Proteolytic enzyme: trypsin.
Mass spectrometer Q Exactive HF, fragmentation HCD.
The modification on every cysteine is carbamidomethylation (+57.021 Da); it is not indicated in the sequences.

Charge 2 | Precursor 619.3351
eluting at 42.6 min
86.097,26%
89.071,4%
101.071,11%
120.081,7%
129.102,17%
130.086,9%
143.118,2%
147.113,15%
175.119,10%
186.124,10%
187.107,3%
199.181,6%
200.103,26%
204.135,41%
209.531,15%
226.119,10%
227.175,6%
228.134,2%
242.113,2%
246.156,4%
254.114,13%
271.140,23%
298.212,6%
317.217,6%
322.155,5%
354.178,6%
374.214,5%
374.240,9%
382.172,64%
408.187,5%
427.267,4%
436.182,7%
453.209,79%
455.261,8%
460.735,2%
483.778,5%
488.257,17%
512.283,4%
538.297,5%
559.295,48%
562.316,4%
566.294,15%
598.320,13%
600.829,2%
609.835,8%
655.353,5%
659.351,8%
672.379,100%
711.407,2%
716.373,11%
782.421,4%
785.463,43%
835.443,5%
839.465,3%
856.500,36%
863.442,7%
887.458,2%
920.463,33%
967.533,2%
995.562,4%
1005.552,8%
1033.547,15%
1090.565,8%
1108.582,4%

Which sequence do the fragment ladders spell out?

The precursor's neutral mass is 1236.656 Da, given m/z 619.3351 and charge 2+.

Reading from the C-terminal end, the y series starts at water plus a proton (19.018):
y1 175.119: +156.101 = R
y2 246.156: +71.037 = A
y3 374.214: +128.058 = Q
y4 488.257: +114.043 = N
y5 559.295: +71.038 = A
y6 672.379: +113.084 = L/I
y7 785.463: +113.084 = L/I
y8 856.500: +71.037 = A
The gap from the last y ion to the whole peptide (MH+) is 381.16, which corresponds to a stretch of undetermined residues

b ions: N-terminus first, starting mass one proton (1.007):
b(n) 254.114: +253.107 = a stretch of undetermined residues
b(n) 382.172: +128.058 = Q
b(n) 453.209: +71.037 = A
b(n) 566.294: +113.085 = L/I

That gives <gap 253.107>QALLANQAR; these steps do not settle the rest. L stands for leucine or isoleucine, which have the same mass.

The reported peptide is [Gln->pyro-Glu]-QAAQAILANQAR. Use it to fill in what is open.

[Gln->pyro-Glu]-QAA accounts for the 253.107 gap (calc. 253.106).
Peptide mass: 1236.657 Da (calculated).

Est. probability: 99%
Peaks accounted for: imm(L/I) = 86.10 | imm(Q) = 101.07 | y1 = 175.12 | int IL-CO = 199.18 | int AQ = 200.10 | a3 = 226.12 | int IL = 227.18 | y2 = 246.16 | b3 = 254.11 | int AAQ = 271.14 | int AIL = 298.21 | a4 = 354.18 | y3 = 374.21 | b4 = 382.17 | b5-NH3 = 436.18 | b5 = 453.21 | y4 = 488.26 | a6 = 538.30 | y5 = 559.30 | b6 = 566.29 | y6-NH3 = 655.35 | y6 = 672.38 | y7 = 785.46 | y8-NH3 = 839.47 | y8 = 856.50 | y9-NH3 = 967.53